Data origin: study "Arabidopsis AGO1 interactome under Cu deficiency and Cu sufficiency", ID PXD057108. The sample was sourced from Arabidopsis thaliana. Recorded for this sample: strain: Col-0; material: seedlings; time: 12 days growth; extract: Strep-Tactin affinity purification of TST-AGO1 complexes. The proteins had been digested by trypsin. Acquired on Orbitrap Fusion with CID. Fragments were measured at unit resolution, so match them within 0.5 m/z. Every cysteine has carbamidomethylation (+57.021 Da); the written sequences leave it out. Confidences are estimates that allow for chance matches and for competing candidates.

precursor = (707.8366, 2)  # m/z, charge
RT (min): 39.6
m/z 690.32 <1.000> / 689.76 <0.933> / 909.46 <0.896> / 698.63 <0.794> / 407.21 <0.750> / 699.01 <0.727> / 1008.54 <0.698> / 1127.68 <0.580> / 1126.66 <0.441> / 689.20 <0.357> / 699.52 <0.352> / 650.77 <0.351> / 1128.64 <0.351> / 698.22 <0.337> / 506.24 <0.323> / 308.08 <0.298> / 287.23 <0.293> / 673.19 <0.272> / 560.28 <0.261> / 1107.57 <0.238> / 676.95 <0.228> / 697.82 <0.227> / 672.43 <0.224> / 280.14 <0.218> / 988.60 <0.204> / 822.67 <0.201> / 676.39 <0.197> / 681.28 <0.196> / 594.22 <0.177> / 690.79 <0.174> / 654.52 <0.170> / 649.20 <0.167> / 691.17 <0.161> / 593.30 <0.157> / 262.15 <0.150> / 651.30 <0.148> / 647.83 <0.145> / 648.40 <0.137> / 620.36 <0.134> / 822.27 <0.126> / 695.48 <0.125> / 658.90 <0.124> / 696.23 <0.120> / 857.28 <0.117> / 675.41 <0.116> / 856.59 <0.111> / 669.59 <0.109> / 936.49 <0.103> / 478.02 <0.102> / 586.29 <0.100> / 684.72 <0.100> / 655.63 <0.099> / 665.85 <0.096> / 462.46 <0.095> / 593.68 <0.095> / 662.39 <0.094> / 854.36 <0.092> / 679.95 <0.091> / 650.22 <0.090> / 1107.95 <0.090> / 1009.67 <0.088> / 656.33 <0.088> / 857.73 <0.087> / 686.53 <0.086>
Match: CFVVSSDGTTVSR
Reliability: near certain
Other candidates: none close
Modifications: only the fixed ones | Chemical formula: C58H95N17O22S | Precursor error: +2.0 ppm | Intensity explained: 31% | Order not shown by the fragments: C1-F2, S6-D7, G8-V11, S12-R13
Fragment ions:
m/z 690.32 <1.000> [n/a] / 689.76 <0.933> [n/a] / 909.46 <0.896> [y9] / 698.63 <0.794> [p-H2O++] / 407.21 <0.750> [b3] / 699.01 <0.727> [n/a] / 1008.54 <0.698> [y10] / 1127.68 <0.580> [n/a] / 1126.66 <0.441> [n/a] / 689.20 <0.357> [n/a] / 699.52 <0.352> [n/a] / 650.77 <0.351> [n/a] / 1128.64 <0.351> [n/a] / 698.22 <0.337> [n/a] / 506.24 <0.323> [b4] / 308.08 <0.298> [b2] / 287.23 <0.293> [n/a] / 673.19 <0.272> [n/a] / 560.28 <0.261> [n/a] / 1107.57 <0.238> [y11] / 676.95 <0.228> [n/a] / 697.82 <0.227> [n/a] / 672.43 <0.224> [n/a] / 280.14 <0.218> [a2] / 988.60 <0.204> [n/a] / 822.67 <0.201> [n/a] / 676.39 <0.197> [n/a] / 681.28 <0.196> [n/a] / 594.22 <0.177> [n/a] / 690.79 <0.174> [n/a] / 654.52 <0.170> [n/a] / 649.20 <0.167> [n/a] / 691.17 <0.161> [n/a] / 593.30 <0.157> [b5] / 262.15 <0.150> [y2] / 651.30 <0.148> [n/a] / 647.83 <0.145> [n/a] / 648.40 <0.137> [n/a] / 620.36 <0.134> [y6] / 822.27 <0.126> [y8] / 695.48 <0.125> [n/a] / 658.90 <0.124> [n/a] / 696.23 <0.120> [n/a] / 857.28 <0.117> [n/a] / 675.41 <0.116> [n/a] / 856.59 <0.111> [n/a] / 669.59 <0.109> [n/a] / 936.49 <0.103> [n/a] / 478.02 <0.102> [n/a] / 586.29 <0.100> [n/a] / 684.72 <0.100> [n/a] / 655.63 <0.099> [n/a] / 665.85 <0.096> [n/a] / 462.46 <0.095> [n/a] / 593.68 <0.095> [n/a] / 662.39 <0.094> [b6-H2O] / 854.36 <0.092> [n/a] / 679.95 <0.091> [n/a] / 650.22 <0.090> [n/a] / 1107.95 <0.090> [n/a] / 1009.67 <0.088> [y10 isotope] / 656.33 <0.088> [n/a] / 857.73 <0.087> [n/a] / 686.53 <0.086> [n/a]